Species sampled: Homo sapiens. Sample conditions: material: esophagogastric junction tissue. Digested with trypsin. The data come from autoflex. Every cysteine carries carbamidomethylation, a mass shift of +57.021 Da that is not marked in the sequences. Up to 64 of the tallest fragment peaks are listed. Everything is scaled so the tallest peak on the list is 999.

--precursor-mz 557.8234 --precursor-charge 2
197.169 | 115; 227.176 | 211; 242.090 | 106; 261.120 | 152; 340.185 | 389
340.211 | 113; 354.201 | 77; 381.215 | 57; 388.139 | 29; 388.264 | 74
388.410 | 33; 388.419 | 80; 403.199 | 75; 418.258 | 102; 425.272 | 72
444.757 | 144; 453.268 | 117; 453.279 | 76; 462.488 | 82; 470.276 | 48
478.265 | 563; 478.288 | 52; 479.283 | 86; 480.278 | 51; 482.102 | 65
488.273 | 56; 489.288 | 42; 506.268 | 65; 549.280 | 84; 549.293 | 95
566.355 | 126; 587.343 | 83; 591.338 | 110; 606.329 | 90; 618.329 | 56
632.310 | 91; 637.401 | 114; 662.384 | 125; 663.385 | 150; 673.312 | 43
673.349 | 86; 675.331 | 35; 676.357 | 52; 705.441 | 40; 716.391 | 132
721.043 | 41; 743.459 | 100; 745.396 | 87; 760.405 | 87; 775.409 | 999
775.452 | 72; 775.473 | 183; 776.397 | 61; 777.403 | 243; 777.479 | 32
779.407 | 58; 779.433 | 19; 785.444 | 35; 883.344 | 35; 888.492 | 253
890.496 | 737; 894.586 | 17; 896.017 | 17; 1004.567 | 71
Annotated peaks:
m/z 340.185: b3
m/z 381.215: y3
m/z 403.199: int APYA
m/z 425.272: a4
m/z 453.268: b4
m/z 478.265: y4
m/z 549.293: y5
m/z 566.355: b5
m/z 637.401: b6
m/z 662.384: y6
m/z 775.473: y7
m/z 890.496: y8
Peptide: [+26.0157]-VVDLLAPYAK
How sure: 90%
Intensity explained: 34%
Source protein: ATP synthase F(1) complex subunit beta, mitochondrial (ATP5F1B, P06576)
Location: 189-198
Neutral mass: 1113.632 Da